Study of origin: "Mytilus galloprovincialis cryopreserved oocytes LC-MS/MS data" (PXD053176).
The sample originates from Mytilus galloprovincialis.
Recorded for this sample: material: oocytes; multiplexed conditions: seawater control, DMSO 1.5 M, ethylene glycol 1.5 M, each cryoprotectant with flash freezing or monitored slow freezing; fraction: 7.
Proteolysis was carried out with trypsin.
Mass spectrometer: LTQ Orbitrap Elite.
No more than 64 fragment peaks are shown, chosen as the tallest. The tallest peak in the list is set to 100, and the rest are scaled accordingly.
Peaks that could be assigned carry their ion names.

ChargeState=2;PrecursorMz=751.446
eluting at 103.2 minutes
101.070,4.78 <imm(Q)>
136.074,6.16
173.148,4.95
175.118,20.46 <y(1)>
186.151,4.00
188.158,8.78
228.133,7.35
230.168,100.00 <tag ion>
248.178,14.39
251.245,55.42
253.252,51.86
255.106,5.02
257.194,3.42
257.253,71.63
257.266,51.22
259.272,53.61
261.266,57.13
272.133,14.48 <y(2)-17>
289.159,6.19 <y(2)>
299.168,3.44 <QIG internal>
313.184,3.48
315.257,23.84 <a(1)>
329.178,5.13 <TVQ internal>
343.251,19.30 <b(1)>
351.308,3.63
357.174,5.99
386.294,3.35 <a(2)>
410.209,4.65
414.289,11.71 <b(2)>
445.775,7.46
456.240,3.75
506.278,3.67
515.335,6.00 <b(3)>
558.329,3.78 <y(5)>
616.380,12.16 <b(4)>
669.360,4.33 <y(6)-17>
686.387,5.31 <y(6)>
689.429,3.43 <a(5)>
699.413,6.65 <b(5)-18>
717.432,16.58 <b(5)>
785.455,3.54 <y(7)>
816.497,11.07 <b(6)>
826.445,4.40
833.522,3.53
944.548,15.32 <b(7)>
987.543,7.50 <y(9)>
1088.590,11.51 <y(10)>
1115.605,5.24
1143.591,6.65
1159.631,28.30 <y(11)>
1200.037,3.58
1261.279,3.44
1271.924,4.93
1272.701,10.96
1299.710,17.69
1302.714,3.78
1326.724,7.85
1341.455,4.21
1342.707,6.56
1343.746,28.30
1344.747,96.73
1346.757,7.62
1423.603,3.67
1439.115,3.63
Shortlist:
#1 (tmt)-IATTTVQIGVNR	near certain, 99%
Modifications: a TMT 6/10/11-plex tag on the N-terminus
Intensity explained: 35%
Source protein: Protocadherin Fat 4 (MGAL_10B040811, A0A8B6CNR6)
Location: 1731-1742
Protein's organism: Mytilus galloprovincialis
Measured neutral mass: 1500.877 Da
Residues whose order the peaks leave open: I8-V10